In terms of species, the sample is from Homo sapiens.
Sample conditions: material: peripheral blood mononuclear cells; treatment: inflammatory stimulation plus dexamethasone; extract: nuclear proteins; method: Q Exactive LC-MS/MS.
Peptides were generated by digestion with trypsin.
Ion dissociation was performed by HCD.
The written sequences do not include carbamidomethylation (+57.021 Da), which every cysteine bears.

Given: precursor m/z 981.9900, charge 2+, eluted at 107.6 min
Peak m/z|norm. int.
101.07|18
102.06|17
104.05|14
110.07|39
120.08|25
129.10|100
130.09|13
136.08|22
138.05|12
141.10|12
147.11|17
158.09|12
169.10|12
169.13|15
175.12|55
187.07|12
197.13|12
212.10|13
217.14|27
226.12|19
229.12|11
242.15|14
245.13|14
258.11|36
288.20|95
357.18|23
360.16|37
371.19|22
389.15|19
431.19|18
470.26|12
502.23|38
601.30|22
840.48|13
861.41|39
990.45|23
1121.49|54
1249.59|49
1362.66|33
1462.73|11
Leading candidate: MLDAAVIKMEGGTENDLR
ID confidence: 0.99
Precursor mass error: +5.3 ppm
Intensity explained: 63%
Neutral mass: 1961.965 Da
Order not shown by the fragments: M1-L2, G11-D16
Fragment matches:
102.06,imm E
104.05,imm M
158.09,y1-NH3
175.12,y1
187.07,int DA
217.14,a2
229.12,int LD
242.15,int AAV
245.13,b2
258.11,int DAA
288.20,y2
357.18,int DAAV
360.16,b3
371.19,int LDAA
431.19,b4
502.23,b5
601.30,b6
861.41,y8
990.45,y9
1121.49,y10
1249.59,y11
1362.66,y12